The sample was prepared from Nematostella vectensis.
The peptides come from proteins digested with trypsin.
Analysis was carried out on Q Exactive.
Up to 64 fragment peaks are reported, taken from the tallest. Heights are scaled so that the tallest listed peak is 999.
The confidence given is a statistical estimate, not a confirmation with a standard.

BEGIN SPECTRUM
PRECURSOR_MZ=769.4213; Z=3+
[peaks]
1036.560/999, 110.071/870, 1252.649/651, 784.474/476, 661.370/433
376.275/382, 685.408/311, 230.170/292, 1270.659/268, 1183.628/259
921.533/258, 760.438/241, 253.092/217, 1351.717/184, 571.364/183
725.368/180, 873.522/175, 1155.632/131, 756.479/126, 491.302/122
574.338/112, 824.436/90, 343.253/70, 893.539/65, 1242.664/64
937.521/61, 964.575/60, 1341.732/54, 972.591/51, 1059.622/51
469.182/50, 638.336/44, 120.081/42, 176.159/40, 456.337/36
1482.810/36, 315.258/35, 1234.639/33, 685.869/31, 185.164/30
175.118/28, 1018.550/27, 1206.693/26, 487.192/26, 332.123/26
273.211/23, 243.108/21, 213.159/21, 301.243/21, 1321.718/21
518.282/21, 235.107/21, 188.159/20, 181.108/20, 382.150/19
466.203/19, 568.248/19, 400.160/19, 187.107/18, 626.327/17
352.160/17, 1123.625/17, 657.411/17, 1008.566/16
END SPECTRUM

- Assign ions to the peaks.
  m/z 110.071: H immonium
m/z 120.081: F immonium
m/z 185.164: internal-VL-CO
m/z 187.107: internal-SV
m/z 213.159: internal-VL
m/z 230.170: intact tag
m/z 235.107: internal-FS
m/z 253.092: internal-HD
m/z 315.258: a1
m/z 343.253: b1
m/z 352.160: internal-VHD
m/z 376.275: y1
m/z 400.160: internal-HDF
m/z 456.337: b2
m/z 466.203: internal-DNVH
m/z 487.192: internal-HDFS
m/z 491.302: y2
m/z 571.364: b3
m/z 574.338: y3-CH4SO
m/z 638.336: y3
m/z 657.411: a4
m/z 661.370: y4-CH4SO
m/z 685.408: b4
m/z 725.368: y4
m/z 756.479: a5
m/z 760.438: y5-CH4SO
m/z 784.474: b5
m/z 824.436: y5
m/z 873.522: y6-CH4SO
m/z 893.539: a6
m/z 921.533: b6
m/z 937.521: y6
m/z 972.591: y7-CH4SO
m/z 1008.566: a7
m/z 1018.550: b7-H2O
m/z 1036.560: b7
m/z 1059.622: y8-CH4SO
m/z 1123.625: y8
m/z 1155.632: a8
m/z 1183.628: b8
m/z 1206.693: y9-CH4SO
m/z 1242.664: a9
m/z 1252.649: b9-H2O
m/z 1270.659: b9
m/z 1321.718: y10-CH4SO
m/z 1351.717: b10-H2O
m/z 1482.810: b11

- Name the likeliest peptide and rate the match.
  (tmt)-ILDNVHDFSVLVSM(ox)DK(tmt), 99%

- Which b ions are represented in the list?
  b1, b2, b3, b4, b5, b6, b7, b8, b9 and b11.

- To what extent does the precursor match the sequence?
  The theoretical m/z is 769.4204, which gives an error of +1.2 ppm.

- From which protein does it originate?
  VPS35 endosomal protein-sorting factor-like (NEMVEDRAFT_v1g167661, A7S8D2), residues 453 to 468.

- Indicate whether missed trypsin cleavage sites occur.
  Missed cleavages: none.